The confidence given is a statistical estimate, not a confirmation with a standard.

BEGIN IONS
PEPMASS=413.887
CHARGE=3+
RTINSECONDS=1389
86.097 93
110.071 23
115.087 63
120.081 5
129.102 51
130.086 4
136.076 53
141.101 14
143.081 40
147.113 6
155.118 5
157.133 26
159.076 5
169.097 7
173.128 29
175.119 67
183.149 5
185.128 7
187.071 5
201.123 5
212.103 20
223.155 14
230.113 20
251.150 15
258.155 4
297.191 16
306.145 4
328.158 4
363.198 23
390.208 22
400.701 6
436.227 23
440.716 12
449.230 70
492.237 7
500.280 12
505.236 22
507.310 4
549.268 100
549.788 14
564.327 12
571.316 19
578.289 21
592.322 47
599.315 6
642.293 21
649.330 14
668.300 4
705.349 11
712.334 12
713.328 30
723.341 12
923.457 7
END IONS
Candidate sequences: {"HIAGGVGVGESTR": "secure, 99%"}
Molecular formula: C51H86N18O18; Calculated monoisotopic mass: 1238.6367 Da; Cleavages seen: 8 of 12; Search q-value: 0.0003; Order not fixed by the main ion series: H1-I2, A3-G5, S11-T12
Fragment ions:
86.097 → imm. L/I
110.071 → imm. H
175.119 → y1+
223.155 → a2+
251.150 → b2+
258.155 → y2-H2O+
363.198 → y3+
436.227 → b5+
492.237 → y4+
549.268 → y5+
564.327 → a7+
592.322 → b7+
705.349 → y7+

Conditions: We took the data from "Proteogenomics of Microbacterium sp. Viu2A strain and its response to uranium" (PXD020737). Taxonomy: Microbacterium sp. The sample: strain: Viu2A. Enzyme used for proteolysis: trypsin. The mass spectrometer used for acquisition was Q Exactive HF.